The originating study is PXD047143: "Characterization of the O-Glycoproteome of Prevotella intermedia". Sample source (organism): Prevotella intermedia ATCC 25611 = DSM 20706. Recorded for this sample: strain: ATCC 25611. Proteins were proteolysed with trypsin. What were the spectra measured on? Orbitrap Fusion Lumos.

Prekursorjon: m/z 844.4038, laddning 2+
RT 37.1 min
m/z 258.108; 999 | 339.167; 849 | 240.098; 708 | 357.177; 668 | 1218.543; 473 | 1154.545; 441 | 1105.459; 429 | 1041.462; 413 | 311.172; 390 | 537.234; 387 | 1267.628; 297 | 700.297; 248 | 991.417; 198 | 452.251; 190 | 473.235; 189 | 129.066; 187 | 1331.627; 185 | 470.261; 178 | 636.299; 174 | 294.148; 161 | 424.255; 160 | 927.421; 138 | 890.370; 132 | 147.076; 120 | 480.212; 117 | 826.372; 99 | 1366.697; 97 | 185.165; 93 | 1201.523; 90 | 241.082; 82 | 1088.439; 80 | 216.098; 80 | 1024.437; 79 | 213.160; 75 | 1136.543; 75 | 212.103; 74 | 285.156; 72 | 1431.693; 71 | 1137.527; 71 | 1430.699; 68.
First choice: EQVIINTW[Trp->Kynurenin]YGGEM[Oxidation]K [90%]
Modifications: oxidation to kynurenine on W8 and oxidation on M13; Formula: C74H114N18O25S; Theoretical neutral mass: 1686.7923 Da; Precursor mass error: +0.4 ppm; Cleavages seen: 10 of 13; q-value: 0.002; Species: Prevotella intermedia; Observed mass: 1686.793 Da; Residues the ladder does not order: E1-Q2, G11-E12, M13-K14
Explained peaks: 258.108: b2; 339.167: b3-H2O; 240.098: b2-H2O; 357.177: b3; 1218.543: y10; 1154.545: y10-CH4SO; 1105.459: y9; 1041.462: y9-CH4SO; 537.234: y5; 1267.628: y11-CH4SO; 700.297: y6; 991.417: y8; 452.251: b4-H2O; 473.235: y5-CH4SO; 1331.627: y11; 470.261: b4; 636.299: y6-CH4SO; 294.148: y2; 927.421: y8-CH4SO; 890.370: y7; 480.212: y4; 826.372: y7-CH4SO; 1366.697: y12-CH4SO; 185.165: int VI-CO; 1201.523: y10-NH3; 241.082: b2-NH3; 1088.439: y9-NH3; 216.098: int NT; 213.160: int VI; 1431.693: y12+i; 1430.699: y12